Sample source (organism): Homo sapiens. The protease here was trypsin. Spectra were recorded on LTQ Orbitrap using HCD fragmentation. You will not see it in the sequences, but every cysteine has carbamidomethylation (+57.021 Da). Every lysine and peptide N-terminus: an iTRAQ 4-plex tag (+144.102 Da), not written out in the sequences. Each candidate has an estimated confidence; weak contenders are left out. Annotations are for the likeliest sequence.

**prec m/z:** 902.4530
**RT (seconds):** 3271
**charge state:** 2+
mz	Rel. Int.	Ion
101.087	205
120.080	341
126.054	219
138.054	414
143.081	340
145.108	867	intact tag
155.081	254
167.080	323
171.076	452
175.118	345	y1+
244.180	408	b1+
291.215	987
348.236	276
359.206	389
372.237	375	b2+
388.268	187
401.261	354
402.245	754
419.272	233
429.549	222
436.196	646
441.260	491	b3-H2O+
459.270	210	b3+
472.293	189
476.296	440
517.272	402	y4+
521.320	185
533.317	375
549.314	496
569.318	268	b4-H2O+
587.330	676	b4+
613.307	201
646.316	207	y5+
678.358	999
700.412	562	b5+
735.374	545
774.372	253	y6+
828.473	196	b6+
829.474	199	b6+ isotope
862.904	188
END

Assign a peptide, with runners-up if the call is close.
#1 VQSQLQAMQENVER - near certain